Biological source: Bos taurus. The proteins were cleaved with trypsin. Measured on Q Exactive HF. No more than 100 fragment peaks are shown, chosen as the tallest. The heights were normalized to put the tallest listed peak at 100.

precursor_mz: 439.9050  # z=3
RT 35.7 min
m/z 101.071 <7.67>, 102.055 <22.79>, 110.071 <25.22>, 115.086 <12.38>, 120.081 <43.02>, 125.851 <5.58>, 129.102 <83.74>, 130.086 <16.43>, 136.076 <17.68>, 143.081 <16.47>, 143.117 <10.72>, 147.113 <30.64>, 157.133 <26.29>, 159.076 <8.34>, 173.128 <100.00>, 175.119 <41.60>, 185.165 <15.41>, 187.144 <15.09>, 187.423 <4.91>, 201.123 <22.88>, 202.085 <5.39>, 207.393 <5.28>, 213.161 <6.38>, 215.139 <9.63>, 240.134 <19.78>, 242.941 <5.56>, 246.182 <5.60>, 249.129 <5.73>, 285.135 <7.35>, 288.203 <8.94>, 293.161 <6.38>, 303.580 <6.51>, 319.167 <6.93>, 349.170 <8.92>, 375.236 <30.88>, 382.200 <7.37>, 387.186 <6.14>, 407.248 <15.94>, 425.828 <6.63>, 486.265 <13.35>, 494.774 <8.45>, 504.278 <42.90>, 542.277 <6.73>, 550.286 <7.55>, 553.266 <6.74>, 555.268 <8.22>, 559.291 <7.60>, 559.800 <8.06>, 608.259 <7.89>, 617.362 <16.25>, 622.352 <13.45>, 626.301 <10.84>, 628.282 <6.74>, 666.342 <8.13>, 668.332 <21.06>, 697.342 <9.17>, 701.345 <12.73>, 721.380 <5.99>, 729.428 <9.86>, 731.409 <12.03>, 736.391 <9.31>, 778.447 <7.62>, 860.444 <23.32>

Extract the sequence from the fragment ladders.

The precursor ion (m/z 439.9050, charge 3+) has a neutral mass of 1316.693 Da.

In the y series, reading runs from the C-terminus and begins at water plus a proton (19.018):
y1 175.119: +156.101 = R
y2 288.203: +113.084 = L/I
y3 375.236: +87.033 = S
y4 504.278: +129.042 = E
y5 617.362: +113.084 = L/I
y6 731.409: +114.047 = N
y7 860.444: +129.035 = E
Gap between the last y ion and the whole peptide (MH+): 457.26 = a stretch that the mass alone does not identify

We read the b series from the N-terminus, starting from a proton (1.007):
b2 201.123: +200.116 = tentatively L/I + S, or T + V, order unknown
b? 701.345: +500.222 = a stretch that the mass alone does not identify

Joining the ladders at b 201.123 and y 860.444: 257.14 = tentatively E + K, or R + T, order unknown

Together the steps give [200.116][257.14]ENLESLR, with each open stretch written as its mass. Mass does not tell L from I, so L stands for either.

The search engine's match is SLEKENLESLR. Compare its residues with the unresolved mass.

200.116: SL, 200.116 by calculation
257.14: EK, 257.138 by calculation
Total: 1316.694 Da calculated, 1316.693 Da from the precursor.

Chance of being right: 0.99
Fragment assignments:
| m/z | ion |
|---|---|
| 102.055 | imm E |
| 173.128 | a2 |
| 175.119 | y1 |
| 201.123 | b2 |
| 288.203 | y2 |
| 375.236 | y3 |
| 387.186 | int EKE |
| 486.265 | y4-H2O |
| 494.774 | y8²⁺ |
| 504.278 | y4 |
| 550.286 | y9-H2O²⁺ |
| 559.291 | y9²⁺ |
| 617.362 | y5 |
| 701.345 | b6 |
| 731.409 | y6 |
| 860.444 | y7 |